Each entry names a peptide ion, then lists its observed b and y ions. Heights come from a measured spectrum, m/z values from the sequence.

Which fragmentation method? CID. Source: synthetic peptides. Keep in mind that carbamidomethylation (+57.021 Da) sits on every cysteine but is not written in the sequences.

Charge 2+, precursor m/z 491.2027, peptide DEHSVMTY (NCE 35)
182.08/59 (y1)|235.09/1 (b4^2)|245.08/1 (b2)
283.13/61 (y2)|350.14/1 (b6^2)|369.17/1 (y6^2)
382.14/1 (b3)|400.67/14 (b7^2)|414.17/14 (y3)
469.17/5 (b4)|513.24/1 (y4)|568.24/16 (b5)
600.27/1 (y5)|699.28/79 (b6)|737.33/1 (y6)
800.32/100 (b7)

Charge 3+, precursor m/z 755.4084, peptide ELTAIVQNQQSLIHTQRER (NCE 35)
230.63/1 (y3^2)|243.13/2 (b2)|304.16/1 (y2)
344.18/2 (b3)|345.19/1 (y5^2)|413.72/3 (y6^2)
415.22/3 (b4)|460.26/1 (y3)|470.26/2 (y7^2)
528.30/6 (b5)|570.32/5 (y9^2)|588.32/1 (y4)
627.37/15 (b6)|634.35/6 (y10^2)|689.37/2 (y5)
698.38/16 (y11^2)|788.43/1 (b14^2)|819.43/53 (y13^2)
826.43/1 (y6)|868.96/100 (y14^2)|869.47/100 (b8)
939.51/3 (y7)|961.02/21 (y16^2)|997.53/1 (b9)
1011.55/26 (y17^2)|1045.55/3 (b18^2)|1052.60/7 (y8)
1125.59/1 (b10)|1139.63/1 (y9)|1267.69/1 (y10)
1395.75/1 (y11)

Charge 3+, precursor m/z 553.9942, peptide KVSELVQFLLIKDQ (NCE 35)
228.17/1 (b2)|252.14/1 (y4^2)|262.10/7 (y2)
279.17/1 (b5^2)|308.69/10 (y5^2)|315.20/1 (b3)
328.70/3 (b6^2)|365.23/7 (y6^2)|390.20/32 (y3)
392.73/6 (b7^2)|438.76/11 (y7^2)|444.25/4 (b4)
466.27/19 (b8^2)|502.79/12 (y8^2)|503.28/100 (y4)
522.81/41 (b9^2)|557.33/4 (b5)|579.35/39 (b10^2)
608.87/1 (y10^2)|616.37/93 (y5)|635.89/36 (b11^2)
656.40/22 (b6)|673.39/1 (y11^2)|699.94/20 (b12^2)
716.91/1 (y12^2)|729.45/15 (y6)|757.45/16 (b13^2)
766.44/2 (y13^2)|784.46/10 (b7)|876.52/9 (y7)
931.52/14 (b8)|1004.58/1 (y8)|1044.61/8 (b9)
1157.69/3 (b10)|1270.78/3 (b11)

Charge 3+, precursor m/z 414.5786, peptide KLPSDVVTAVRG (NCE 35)
166.11/1 (y3^2)|170.12/1 (b3^2)|201.63/4 (y4^2)
232.14/3 (y2)|242.19/6 (b2)|252.15/39 (y5^2)
271.15/1 (b5^2)|301.68/24 (y6^2)|320.69/10 (b6^2)
331.21/41 (y3)|339.24/4 (b3)|351.22/1 (y7^2)
370.22/85 (b7^2)|402.25/35 (y4)|408.73/21 (y8^2)
420.74/9 (b8^2)|426.27/1 (b4)|452.25/1 (y9^2)
456.26/36 (b9^2)|500.77/5 (y10^2)|503.29/100 (y5)
541.30/14 (b5)|557.32/2 (y11^2)|583.85/4 (b11^2)
602.36/10 (y6)|640.37/57 (b6)|701.43/1 (y7)
739.43/24 (b7)|816.46/1 (y8)|840.48/2 (b8)
911.52/1 (b9)

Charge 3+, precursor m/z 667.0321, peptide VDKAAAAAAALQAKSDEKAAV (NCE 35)
189.12/1 (y2)|215.10/1 (b2)|243.14/1 (b5^2)
259.15/1 (y5^2)|260.16/1 (y3)|314.18/1 (b7^2)
343.20/7 (b3)|349.70/1 (b8^2)|360.18/1 (y7^2)
385.21/6 (b9^2)|388.26/3 (y4)|414.23/18 (b4)
420.73/5 (b10^2)|424.23/2 (y8^2)|459.75/4 (y9^2)
477.27/3 (b11^2)|485.27/11 (b5)|517.30/11 (y5)
523.78/2 (y10^2)|541.30/6 (b12^2)|556.31/14 (b6)
576.82/2 (b13^2)|580.32/6 (y11^2)|615.84/8 (y12^2)
627.35/11 (b7)|632.33/3 (y6)|640.87/8 (b14^2)
651.36/6 (y13^2)|684.39/3 (b15^2)|686.88/17 (y14^2)
698.38/8 (b8)|719.36/12 (y7)|722.39/36 (y15^2)
741.90/14 (b16^2)|757.91/32 (y16^2)|769.42/10 (b9)
793.43/100 (y17^2)|806.42/12 (b17^2)|828.95/63 (y18^2)
840.46/17 (b10)|847.45/8 (y8)|870.47/17 (b18^2)
893.00/17 (y19^2)|905.99/3 (b19^2)|918.49/9 (y9)
941.51/3 (b20^2)|950.51/5 (y20^2)|953.54/6 (b11)
1046.55/5 (y10)|1081.60/3 (b12)|1152.64/3 (b13)
1159.63/2 (y11)|1230.67/1 (y12)|1280.73/1 (b14)
1301.71/1 (y13)|1367.76/1 (b15)|1372.74/1 (y14)
1443.78/1 (y15)|1482.79/1 (b16)|1585.85/1 (y17)
1611.83/1 (b17)

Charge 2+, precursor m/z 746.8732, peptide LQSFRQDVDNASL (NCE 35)
219.13/2 (y2)|242.15/5 (b2)|290.17/2 (y3)
329.18/2 (b3)|404.21/3 (y4)|476.25/1 (b4)
487.76/2 (b8^2)|509.25/1 (y9^2)|519.24/11 (y5)
545.27/2 (b9^2)|602.29/9 (b10^2)|618.31/7 (y6)
626.30/3 (y11^2)|632.35/11 (b5)|637.81/100 (b11^2)
681.33/80 (b12^2)|690.33/9 (y12^2)|733.34/4 (y7)
760.41/6 (b6)|861.39/6 (y8)|875.44/10 (b7)
974.51/41 (b8)|1017.50/5 (y9)|1089.53/18 (b9)
1164.56/3 (y10)|1203.58/8 (b10)|1251.60/25 (y11)
1274.61/10 (b11)|1361.64/1 (b12)|1379.66/1 (y12)

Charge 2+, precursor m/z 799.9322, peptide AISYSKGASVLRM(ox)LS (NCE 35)
272.16/4 (b3)|354.19/1 (b7^2)|366.17/1 (y3)
411.23/1 (y7^2)|433.22/1 (b9^2)|435.22/3 (b4)
475.26/1 (y9^2)|522.26/20 (b5)|522.27/20 (y4)
539.30/6 (b11^2)|539.31/6 (y10^2)|582.82/9 (y11^2)
617.35/15 (b12^2)|635.35/17 (y5)|650.35/10 (b6)
664.36/16 (y12^2)|690.87/12 (b13^2)|707.87/43 (y13^2)
734.42/14 (y6)|747.41/36 (b14^2)|764.41/7 (y14^2)
778.41/17 (b8)|821.45/23 (y7)|865.44/5 (b9)
892.49/18 (y8)|949.51/100 (y9)|964.51/7 (b10)
1077.59/27 (b11)|1077.61/27 (y10)|1164.64/22 (y11)
1233.69/7 (b12)|1327.70/3 (y12)|1380.73/1 (b13)
1414.74/6 (y13)|1493.81/1 (b14)|1527.82/1 (y14)

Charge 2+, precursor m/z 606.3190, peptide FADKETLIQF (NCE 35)
219.11/3 (b2)|294.14/26 (y2)|296.14/1 (b5^2)
334.14/2 (b3)|403.21/2 (b7^2)|407.23/12 (y3)
459.75/18 (b8^2)|462.23/5 (b4)|497.27/1 (y8^2)
520.31/5 (y4)|523.78/100 (b9^2)|532.78/1 (y9^2)
591.28/3 (b5)|621.36/1 (y5)|692.33/9 (b6)
750.40/1 (y6)|805.41/34 (b7)|878.50/1 (y7)
918.49/80 (b8)|993.53/6 (y8)|1046.55/11 (b9)
1064.56/1 (y9)